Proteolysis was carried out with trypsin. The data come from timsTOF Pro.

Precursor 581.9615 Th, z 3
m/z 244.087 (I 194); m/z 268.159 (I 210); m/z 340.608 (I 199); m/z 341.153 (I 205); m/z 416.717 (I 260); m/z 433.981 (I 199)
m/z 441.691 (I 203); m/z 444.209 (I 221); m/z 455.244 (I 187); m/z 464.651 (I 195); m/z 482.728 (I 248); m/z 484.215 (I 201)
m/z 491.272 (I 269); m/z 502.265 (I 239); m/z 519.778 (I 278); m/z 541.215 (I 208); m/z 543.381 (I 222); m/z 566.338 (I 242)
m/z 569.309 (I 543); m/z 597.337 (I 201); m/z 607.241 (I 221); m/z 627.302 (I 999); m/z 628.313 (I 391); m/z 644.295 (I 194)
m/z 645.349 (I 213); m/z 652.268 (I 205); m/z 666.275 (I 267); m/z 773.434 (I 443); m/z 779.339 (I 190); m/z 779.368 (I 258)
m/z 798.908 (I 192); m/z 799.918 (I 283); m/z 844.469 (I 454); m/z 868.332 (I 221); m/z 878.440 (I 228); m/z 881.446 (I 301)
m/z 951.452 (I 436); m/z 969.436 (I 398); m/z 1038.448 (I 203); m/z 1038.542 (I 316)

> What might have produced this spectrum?
- FWSWVGHAN[Deamidated]DIGLLK [0.95]

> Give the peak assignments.
543.381 = y5; 773.434 = y7 +N[Deamidated]D; 844.469 = y8 +A; 491.272 = y9²⁺ +H; 1038.542 = y10 +G; 519.778 = y10²⁺; 569.309 = y11²⁺ +V; 798.908 = y14²⁺ +WSW

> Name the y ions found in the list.
y5, y7, y8, y9, y10, y11 and y14.

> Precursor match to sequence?
The deviation from the calculated m/z of 581.9666 is -8.8 ppm.